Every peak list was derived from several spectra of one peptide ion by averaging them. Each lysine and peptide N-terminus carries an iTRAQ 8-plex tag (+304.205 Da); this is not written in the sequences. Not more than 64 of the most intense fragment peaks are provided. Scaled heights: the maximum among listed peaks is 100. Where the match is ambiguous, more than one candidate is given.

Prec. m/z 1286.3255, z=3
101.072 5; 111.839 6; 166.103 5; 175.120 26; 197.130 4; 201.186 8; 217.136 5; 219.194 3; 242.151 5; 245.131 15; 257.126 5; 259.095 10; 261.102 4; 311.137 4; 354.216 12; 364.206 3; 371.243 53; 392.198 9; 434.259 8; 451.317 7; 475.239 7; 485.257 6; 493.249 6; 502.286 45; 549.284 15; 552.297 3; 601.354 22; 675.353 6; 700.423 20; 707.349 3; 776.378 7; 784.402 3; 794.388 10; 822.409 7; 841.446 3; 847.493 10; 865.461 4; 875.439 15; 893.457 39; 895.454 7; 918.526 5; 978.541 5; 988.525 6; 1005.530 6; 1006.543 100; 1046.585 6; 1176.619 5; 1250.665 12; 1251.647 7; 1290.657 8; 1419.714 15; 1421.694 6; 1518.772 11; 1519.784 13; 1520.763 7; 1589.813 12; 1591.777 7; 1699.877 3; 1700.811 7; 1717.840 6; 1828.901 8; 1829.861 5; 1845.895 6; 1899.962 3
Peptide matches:
  EDGTSVIPFFTSLEALQQAVEDEQAFVVMPVR: 0.99
PTMs: only the fixed ones | Elemental formula: C166[13C]7H270N41[15N]O55S | Monoisotopic mass: 3855.9548 Da | Explained intensity: 80% | Backbone bonds with an ion: 19 of 31 | Source protein: Protein SseB (sseB, P0AFZ1) | Protein positions: 60-91 | Protein's organism: Escherichia coli | Order not shown by the fragments: G3-T4, P8-F9, F10-Q18, D22-E23, P30-V31
Assigned peaks:
101.072 5 (Imm-Q); 111.839 6 (unknown); 166.103 5 (unknown); 175.120 26 (y1); 197.130 4 (int(PV)); 201.186 8 (unknown); 217.136 5 (int(PF-28)); 219.194 3 (unknown); 242.151 5 (int(LQ)); 245.131 15 (int(PF)); 257.126 5 (int(QQ)); 259.095 10 (unknown); 261.102 4 (unknown); 311.137 4 (unknown); 354.216 12 (y3-17); 364.206 3 (unknown); 371.243 53 (y3); 392.198 9 (int(PFF)); 434.259 8 (b1); 451.317 7 (unknown); 475.239 7 (unknown); 485.257 6 (y4-17); 493.249 6 (int(PFFT)); 502.286 45 (y4); 549.284 15 (b2); 552.297 3 (unknown); 601.354 22 (y5); 675.353 6 (unknown); 700.423 20 (y6); 707.349 3 (b4); 776.378 7 (b5-18); 784.402 3 (unknown); 794.388 10 (b5); 822.409 7 (unknown); 841.446 3 (unknown); 847.493 10 (y7); 865.461 4 (a6); 875.439 15 (b6-18); 893.457 39 (b6); 895.454 7 (unknown); 918.526 5 (y8); 978.541 5 (a7); 988.525 6 (b7-18); 1005.530 6 (unknown); 1006.543 100 (b7); 1046.585 6 (y9); 1176.619 5 (unknown); 1250.665 12 (b9); 1251.647 7 (unknown); 1290.657 8 (y11); 1419.714 15 (y12); 1421.694 6 (unknown); 1518.772 11 (y13); 1519.784 13 (y13 M+1); 1520.763 7 (y13 M+2); 1589.813 12 (y14); 1591.777 7 (unknown); 1699.877 3 (y15-18); 1700.811 7 (unknown); 1717.840 6 (unknown); 1828.901 8 (y16-17); 1829.861 5 (unknown); 1845.895 6 (unknown); 1899.962 3 (unknown)

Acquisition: Organism: Escherichia coli. The technique used to fragment the peptides was HCD.